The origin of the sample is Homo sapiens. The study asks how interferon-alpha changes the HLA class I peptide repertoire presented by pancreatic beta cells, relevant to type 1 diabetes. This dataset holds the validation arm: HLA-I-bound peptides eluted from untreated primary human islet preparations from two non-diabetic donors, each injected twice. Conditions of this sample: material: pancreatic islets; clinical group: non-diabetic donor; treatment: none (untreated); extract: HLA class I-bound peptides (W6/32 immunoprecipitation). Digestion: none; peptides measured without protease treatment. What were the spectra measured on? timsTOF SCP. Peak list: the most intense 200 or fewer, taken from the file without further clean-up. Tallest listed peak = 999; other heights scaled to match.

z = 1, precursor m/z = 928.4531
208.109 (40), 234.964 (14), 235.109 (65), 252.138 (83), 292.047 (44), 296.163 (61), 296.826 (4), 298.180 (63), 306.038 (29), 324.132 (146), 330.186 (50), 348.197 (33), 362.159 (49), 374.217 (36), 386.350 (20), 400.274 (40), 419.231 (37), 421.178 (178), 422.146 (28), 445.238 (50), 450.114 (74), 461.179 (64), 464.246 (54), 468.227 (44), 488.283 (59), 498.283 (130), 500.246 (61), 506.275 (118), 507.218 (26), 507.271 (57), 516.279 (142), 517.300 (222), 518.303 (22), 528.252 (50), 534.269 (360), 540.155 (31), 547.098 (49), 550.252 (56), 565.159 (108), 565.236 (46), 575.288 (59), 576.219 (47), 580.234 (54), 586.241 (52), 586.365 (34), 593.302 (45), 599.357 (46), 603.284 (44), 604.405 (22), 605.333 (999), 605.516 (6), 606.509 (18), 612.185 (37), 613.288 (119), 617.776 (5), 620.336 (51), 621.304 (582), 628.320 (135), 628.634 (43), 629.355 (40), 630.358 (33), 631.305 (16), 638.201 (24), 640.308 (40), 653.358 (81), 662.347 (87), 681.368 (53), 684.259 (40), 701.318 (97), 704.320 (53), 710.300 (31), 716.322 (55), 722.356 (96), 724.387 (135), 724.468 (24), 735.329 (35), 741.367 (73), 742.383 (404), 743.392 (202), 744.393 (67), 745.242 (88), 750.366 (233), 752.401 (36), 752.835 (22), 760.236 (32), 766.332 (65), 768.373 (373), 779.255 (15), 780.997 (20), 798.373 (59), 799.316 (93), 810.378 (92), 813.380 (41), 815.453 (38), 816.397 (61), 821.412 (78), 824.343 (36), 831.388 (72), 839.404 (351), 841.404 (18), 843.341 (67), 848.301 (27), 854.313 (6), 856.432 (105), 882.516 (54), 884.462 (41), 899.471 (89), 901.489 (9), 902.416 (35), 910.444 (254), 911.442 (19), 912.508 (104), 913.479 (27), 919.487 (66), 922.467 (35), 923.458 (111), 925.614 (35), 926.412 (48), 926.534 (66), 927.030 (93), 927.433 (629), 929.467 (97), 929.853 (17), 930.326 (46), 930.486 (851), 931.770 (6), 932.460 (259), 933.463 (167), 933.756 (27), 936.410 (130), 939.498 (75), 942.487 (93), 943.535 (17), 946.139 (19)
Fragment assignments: 605.333 is y6, 742.383 is y7 +H, 324.132 is b3 +GEH, 421.178 is b4 +P, 534.269 is b5 +L, 621.304 is b6 +S, 768.373 is b7 +F, 839.404 is b8 +A, 724.387 is y7-H2O, 603.284 is b6-H2O, 750.366 is b7-H2O, 821.412 is b8-H2O, 506.275 is a5, 593.302 is a6, 910.444 is prec-H2O, 298.180 is int PLS, 330.186 is int LSF-H2O, 348.197 is int LSF, 419.231 is int LSFA, 516.279 is int PLSFA, 507.271 is a5 13C, 743.392 is y7 13C, 744.393 is y7 13C2, 911.442 is prec-H2O 13C
Matches:
#1 GEHPLSFAA (confidence 99%)
Mods: none | Elemental formula: C42H61N11O13 | Monoisotopic mass: 927.4450 Da | Precursor mass error: +0.9 ppm | Bond coverage: 7 of 8 | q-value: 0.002 | Observed mass: 927.446 Da | Residues the ladder does not order: G1-E2